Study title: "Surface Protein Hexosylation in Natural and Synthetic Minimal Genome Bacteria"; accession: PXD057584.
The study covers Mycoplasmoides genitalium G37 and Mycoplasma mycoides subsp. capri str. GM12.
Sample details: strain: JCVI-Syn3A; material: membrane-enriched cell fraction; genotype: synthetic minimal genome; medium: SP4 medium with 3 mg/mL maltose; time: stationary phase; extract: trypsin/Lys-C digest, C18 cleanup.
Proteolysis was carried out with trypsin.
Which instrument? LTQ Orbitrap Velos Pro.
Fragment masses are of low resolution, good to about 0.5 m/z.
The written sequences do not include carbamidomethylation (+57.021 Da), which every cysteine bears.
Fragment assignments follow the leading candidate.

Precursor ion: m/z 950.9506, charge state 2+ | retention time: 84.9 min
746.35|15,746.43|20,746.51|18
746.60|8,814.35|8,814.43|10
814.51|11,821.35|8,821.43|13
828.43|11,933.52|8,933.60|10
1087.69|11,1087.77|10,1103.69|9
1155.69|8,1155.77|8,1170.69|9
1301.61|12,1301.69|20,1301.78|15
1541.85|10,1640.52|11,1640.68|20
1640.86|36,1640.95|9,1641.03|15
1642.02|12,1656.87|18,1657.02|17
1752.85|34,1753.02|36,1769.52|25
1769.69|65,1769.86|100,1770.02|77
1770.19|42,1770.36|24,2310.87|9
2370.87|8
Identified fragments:
y6	746.43
b7	814.51
y9	1087.69
b10	1155.77
y11	1301.69
a13	1541.85
b14	1640.86
b15-NH3	1752.85
b15	1769.86
Ranked matches: {"LDELEDVQNVYHNAEL": "probable"}
Molecular formula: C82H125N21O31
Error: +0.8 ppm
Protein match: Probable transcriptional regulatory protein TS59_0427 (TS59_0427, A0AAE2EJH2)
Location: 222-237
Neutral mass: 1899.887 Da
Order not fixed by the main ion series: L1-E5, D6-V7, Q8-V10, Y11-A14